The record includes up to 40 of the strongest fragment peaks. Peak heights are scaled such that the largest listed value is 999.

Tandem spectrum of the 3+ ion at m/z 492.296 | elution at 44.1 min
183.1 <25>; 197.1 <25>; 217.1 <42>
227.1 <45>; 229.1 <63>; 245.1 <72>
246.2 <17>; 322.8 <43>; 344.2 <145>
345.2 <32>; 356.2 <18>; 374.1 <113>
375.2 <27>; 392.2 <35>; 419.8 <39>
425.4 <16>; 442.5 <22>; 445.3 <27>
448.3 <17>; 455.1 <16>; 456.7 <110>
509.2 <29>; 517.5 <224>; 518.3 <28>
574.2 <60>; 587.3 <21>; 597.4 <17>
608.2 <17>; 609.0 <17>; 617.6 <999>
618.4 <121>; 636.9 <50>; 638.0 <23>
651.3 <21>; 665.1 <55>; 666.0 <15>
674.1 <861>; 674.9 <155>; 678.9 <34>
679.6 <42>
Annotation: 617.6 y10 2+, 674.1 y11 2+, 517.5 y8 2+, 456.7 b8-H2O 2+, 442.5 b4
Top candidate: KLSIPYEVTLRR - high
Modified residues: none | Formula: C67H115N19O18 | Calculated mass: 1473.8667 Da | Bond coverage: 3 of 11 | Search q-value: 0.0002 | Organism: Saccharomyces cerevisiae | Neutral mass: 1473.866 Da | Order taken from the database: S3-I4, P5-R12

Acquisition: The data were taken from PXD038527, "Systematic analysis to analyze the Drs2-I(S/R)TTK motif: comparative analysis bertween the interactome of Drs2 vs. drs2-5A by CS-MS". Derived from Saccharomyces cerevisiae. The sample: material: cells; treatment: DSSO crosslinking 2.5 mM; extract: GFP-Trap pull-down. The peptides come from proteins digested with trypsin. The fragmentation method was CID, and the measurements were made on LTQ Orbitrap Velos. Expect fragment mass errors of up to 0.5 m/z.